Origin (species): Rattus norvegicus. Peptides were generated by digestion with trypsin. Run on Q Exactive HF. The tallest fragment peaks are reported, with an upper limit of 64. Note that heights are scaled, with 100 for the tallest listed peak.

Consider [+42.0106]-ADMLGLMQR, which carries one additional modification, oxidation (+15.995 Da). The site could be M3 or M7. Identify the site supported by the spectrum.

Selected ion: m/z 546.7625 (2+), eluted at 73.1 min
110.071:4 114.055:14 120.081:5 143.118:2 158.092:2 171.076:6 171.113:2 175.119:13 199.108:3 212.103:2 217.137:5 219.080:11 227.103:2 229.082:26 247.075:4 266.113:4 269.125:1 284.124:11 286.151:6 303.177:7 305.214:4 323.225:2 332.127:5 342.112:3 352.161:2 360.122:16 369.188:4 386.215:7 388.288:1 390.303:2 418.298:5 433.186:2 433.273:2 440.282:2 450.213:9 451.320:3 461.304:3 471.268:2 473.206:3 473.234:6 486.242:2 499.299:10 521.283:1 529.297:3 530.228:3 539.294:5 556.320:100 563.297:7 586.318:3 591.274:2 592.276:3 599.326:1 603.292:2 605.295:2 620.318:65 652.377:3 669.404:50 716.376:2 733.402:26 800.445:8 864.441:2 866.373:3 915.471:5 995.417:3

Compatible with b3 at 360.122, y5 at 620.318 and y6 at 733.402: M7. Not compatible: M3. The site is M7, that is, [+42.0106]-ADMLGLM[+15.9949]QR.

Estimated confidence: 99%
Assigned peaks: y1 (175.119); y2 (303.177); y3 (450.213); y4 (563.297); y5 (620.318); y6 (733.402); y7 (864.441); b1 (114.055); b2 (229.082); b3 (360.122); b4 (473.206); b5 (530.228); y1-NH3 (158.092); y2-NH3 (286.151); y3-CH4SO (386.215); y3-NH3 (433.186); y4-CH4SO (499.299); y5-CH4SO (556.320); y5-NH3 (603.292); y6-CH4SO (669.404); y6-NH3 (716.376); y7-CH4SO (800.445); y8-CH4SO (915.471); b3-H2O (342.112); a3 (332.127); internal-LG-CO (143.118); internal-LG (171.113); internal-DM-CO (219.080); internal-DM (247.075)